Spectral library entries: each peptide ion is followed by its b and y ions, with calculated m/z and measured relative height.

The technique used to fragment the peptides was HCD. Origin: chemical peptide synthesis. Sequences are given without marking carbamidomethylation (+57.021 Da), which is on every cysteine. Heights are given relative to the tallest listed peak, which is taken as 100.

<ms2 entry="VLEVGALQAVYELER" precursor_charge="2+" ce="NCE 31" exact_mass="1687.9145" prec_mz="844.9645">
<masses>175.119 213.160 304.162 342.202 417.246 441.271 498.292 546.288 560.803 569.329 674.367 682.413 709.352 808.420 810.472 879.457 881.509 980.578 1007.516 1120.600 1191.637 1248.658 1347.727 1476.769 1589.853</masses>
<heights>13 67 6 61 12 5 3 12 1 11 2 2 33 28 2 53 3 1 70 49 26 100 30 19 1</heights>
<ion>"y1" "b2" "y2" "b3" "y3" "b4" "b5" "y4" "y9++" "b6" "y12++" "b7" "y5" "y6" "b8" "y7" "b9" "b10" "y8" "y9" "y10" "y11" "y12" "y13" "y14"</ion>
</ms2>

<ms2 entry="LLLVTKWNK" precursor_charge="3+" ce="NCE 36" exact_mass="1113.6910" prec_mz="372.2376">
<masses>147.113 227.175 261.156 288.169 338.692 388.227 447.235 575.330 676.378 775.446 888.530</masses>
<heights>22 53 61 2 3 8 100 28 67 31 6</heights>
<ion>"y1" "b2" "y2" "y4++" "y5++" "y6++" "y3" "y4" "y5" "y6" "y7"</ion>
</ms2>

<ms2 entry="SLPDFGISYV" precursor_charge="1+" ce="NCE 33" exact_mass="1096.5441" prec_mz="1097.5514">
<masses>201.123 281.150 368.182 413.203 481.266 560.271 617.293 685.356 730.377 897.435</masses>
<heights>28 32 15 9 5 4 100 11 11 34</heights>
<ion>"b2" "y2" "y3" "b4" "y4" "b5" "b6" "y6" "b7" "y8"</ion>
</ms2>

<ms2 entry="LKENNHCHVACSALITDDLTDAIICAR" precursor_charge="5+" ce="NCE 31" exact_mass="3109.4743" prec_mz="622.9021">
<masses>175.119 242.186 243.140 246.129 246.156 260.139 300.161 316.681 345.159 352.200 401.861 406.187 455.205 460.237 484.215 507.894 517.235 519.271 545.589 566.769 602.288 616.966 632.355 682.303 693.651 703.392 725.819 736.374 761.338 765.028 795.414 817.880 874.422 919.467 924.946 982.459 1032.551 1039.973 1363.652</masses>
<heights>11 2 2 2 7 7 1 4 2 1 3 44 3 1 4 3 5 100 3 6 9 6 35 8 4 20 11 2 49 2 2 54 17 15 2 3 2 16 2</heights>
<ion>"y1" "b2" "b4++" "b6+++" "y2" "y4++" "b5++" "y5++" "b8+++" "y6++" "b10+++" "y3" "b11+++" "y8++" "b12+++" "b13+++" "b8++" "y4" "b14+++" "b9++" "b10++" "b16+++" "y5" "b11++" "b18+++" "y6" "b12++" "b6" "b13++" "b20+++" "y14++" "b14++" "b15++" "y8" "b16++" "b17++" "y9" "b18++" "y12"</ion>
</ms2>